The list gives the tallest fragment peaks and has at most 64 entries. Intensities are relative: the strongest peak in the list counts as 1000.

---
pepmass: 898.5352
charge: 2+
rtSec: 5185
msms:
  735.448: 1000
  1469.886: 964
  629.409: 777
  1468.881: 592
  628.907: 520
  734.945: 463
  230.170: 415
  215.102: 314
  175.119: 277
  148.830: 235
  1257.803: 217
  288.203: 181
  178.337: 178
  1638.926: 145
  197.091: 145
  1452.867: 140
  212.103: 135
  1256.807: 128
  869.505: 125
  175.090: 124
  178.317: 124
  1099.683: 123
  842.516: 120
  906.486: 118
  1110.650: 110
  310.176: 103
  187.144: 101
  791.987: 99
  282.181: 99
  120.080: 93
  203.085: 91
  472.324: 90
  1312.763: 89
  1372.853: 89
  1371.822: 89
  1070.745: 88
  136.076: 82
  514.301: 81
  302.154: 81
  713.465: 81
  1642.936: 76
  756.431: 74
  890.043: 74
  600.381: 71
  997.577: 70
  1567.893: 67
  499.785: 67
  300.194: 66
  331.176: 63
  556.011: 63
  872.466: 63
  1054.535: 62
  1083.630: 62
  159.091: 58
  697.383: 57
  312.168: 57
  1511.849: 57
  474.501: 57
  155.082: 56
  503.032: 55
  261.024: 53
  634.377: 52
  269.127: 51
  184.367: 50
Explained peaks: 175.119 -> y1 +R, 472.324 -> y4 +LLA, 600.381 -> y5 +Q, 713.465 -> y6 +L, 1256.807 -> y8 +WK[+229.1629], 628.907 -> y8^2, 1371.822 -> y9 +D, 1468.881 -> y10 +P, 734.945 -> y10^2, 215.102 -> b2 +[+42.0106]-AT, 197.091 -> b2-H2O, 310.176 -> b3-H2O, 300.194 -> a3, 869.505 -> int(PDWK[+229.1629]L), 159.091 -> immonium W, 230.170 -> whole tag, 629.409 -> y8^2 M+1, 1469.886 -> y10 M+1
Proposed peptides:
1. [+42.0106]-ATIPDWK[+229.1629]LQLLAR - 98%
Mods: acetylation on the N-terminus and a TMT 6/10/11-plex tag on K7
Chemical formula: C81[13C]4H139N20[15N]O21
Theoretical neutral mass: 1795.0559 Da
Mass error: -0.0 ppm
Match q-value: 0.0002
From protein: Phostensin (PPP1R18, Q6NYC8)
Location: 2-14
Precursor neutral mass: 1795.056 Da

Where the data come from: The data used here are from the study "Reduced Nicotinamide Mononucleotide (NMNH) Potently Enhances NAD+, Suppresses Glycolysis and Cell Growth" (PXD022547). The biological source of the sample is Homo sapiens. The sample: material: cultured cells. Protein cleavage by trypsin. Measured on Orbitrap Fusion Lumos (HCD).